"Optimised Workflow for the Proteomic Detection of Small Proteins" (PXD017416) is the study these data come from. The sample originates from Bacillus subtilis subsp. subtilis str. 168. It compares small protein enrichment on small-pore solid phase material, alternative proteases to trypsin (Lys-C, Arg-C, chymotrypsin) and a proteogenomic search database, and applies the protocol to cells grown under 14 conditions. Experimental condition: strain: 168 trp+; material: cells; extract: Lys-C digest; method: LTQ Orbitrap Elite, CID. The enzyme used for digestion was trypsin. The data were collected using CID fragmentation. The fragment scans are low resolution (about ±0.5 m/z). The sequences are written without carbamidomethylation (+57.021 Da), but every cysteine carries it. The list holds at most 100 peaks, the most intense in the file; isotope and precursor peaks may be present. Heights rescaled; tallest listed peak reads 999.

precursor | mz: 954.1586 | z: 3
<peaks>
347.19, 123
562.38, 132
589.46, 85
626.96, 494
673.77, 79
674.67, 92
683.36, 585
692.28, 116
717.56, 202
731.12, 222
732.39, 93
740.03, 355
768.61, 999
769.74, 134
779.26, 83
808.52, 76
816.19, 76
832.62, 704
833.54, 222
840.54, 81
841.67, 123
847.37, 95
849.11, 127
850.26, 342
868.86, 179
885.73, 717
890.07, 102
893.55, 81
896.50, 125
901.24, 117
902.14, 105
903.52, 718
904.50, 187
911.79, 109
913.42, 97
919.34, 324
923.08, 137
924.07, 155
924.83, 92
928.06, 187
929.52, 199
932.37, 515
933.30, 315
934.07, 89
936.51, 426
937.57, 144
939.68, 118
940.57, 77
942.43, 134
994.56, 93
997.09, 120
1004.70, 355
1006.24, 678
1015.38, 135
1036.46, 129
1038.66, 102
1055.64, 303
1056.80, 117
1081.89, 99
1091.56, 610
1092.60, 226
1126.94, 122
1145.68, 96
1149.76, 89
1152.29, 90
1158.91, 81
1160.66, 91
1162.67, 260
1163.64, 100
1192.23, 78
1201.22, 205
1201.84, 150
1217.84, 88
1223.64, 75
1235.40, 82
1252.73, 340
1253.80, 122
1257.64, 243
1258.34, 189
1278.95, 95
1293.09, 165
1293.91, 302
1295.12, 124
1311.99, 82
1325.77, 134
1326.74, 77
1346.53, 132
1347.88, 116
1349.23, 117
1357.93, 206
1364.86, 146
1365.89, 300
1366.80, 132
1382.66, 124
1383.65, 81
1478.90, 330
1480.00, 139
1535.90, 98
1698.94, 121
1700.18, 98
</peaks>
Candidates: unidentified
Precursor neutral mass: 2859.454 Da